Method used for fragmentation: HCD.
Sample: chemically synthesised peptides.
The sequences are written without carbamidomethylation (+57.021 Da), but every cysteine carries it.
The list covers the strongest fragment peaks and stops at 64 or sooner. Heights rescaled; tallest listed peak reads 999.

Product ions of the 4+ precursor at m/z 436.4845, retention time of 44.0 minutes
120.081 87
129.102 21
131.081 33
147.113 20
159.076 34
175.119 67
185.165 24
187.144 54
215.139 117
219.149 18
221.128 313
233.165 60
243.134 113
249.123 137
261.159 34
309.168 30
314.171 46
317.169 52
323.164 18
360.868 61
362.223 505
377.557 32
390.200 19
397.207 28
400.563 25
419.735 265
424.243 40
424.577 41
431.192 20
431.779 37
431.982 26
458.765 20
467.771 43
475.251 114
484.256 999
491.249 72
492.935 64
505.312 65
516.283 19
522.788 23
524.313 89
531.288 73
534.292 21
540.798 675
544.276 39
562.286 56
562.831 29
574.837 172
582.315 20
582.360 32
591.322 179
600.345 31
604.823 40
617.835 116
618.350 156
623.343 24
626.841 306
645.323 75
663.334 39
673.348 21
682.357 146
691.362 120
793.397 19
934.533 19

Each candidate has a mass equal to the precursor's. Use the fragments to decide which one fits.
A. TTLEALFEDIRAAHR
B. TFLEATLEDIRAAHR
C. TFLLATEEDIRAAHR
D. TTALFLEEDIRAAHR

Answer B: TFLEATLEDIRAAHR.

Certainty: firm, 99%
Fragment ions: 175.119: y1, 362.223: y6^2, 419.735: y7^2, 484.256: y8^2, 540.798: y9^2, 360.868: y9^3, 591.322: y10^2, 626.841: y11^2, 691.362: y12^2, 249.123: b2, 491.249: b4, 562.286: b5, 663.334: b6, 475.251: y8-18^2, 582.315: y10-18^2, 617.835: y11-18^2, 682.357: y12-18^2, 544.276: b5-18, 645.323: b6-18, 221.128: a2, 534.292: a5, 431.982: precursor-18^4, 187.144: TL-28 internal, 215.139: TL internal, 233.165: FL-28 internal, 243.134: LE internal, 261.159: FL internal, 314.171: LEA internal, 390.200: FLE internal, 120.081: immonium F